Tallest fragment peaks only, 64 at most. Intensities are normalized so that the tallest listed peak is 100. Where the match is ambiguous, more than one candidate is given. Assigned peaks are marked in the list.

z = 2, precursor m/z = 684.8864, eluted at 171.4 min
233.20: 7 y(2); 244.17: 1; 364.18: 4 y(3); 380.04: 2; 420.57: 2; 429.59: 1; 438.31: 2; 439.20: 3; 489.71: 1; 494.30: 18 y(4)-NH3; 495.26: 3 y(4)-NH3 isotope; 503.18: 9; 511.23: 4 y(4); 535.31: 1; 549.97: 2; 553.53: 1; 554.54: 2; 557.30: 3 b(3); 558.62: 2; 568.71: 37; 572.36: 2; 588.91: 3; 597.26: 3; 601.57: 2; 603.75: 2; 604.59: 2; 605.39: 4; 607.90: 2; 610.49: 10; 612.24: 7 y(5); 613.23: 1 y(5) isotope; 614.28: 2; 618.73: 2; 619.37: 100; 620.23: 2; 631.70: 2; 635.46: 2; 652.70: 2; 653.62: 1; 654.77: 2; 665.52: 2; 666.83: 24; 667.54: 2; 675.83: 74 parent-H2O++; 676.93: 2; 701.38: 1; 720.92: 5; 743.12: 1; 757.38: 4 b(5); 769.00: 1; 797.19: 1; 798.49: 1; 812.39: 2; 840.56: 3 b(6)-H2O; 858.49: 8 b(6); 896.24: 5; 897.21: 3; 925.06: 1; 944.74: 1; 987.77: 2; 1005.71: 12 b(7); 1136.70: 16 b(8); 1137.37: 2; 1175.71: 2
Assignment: (+229.16)-TIIEATFMTL
How sure: almost certain
Calculated monoisotopic mass: 1367.7573 Da
Matched intensity: 38%
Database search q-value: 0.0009
Neutral mass: 1367.758 Da
Order not fixed by the main ion series: T1-I3, E4-A5, T9-L10

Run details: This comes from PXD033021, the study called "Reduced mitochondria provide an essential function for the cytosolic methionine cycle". Species: Paratrimastix pyriformis. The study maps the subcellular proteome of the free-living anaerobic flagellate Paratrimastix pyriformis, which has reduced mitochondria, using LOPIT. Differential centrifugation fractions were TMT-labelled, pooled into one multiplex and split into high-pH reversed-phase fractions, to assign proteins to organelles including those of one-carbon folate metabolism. Sample details: material: cells; tmt channels: differential centrifugation subcellular fractions (LOPIT). Proteolytic enzyme: trypsin. Mass spectrometer Orbitrap Fusion, fragmentation CID. MS2 resolution: low (0.5 m/z tolerance).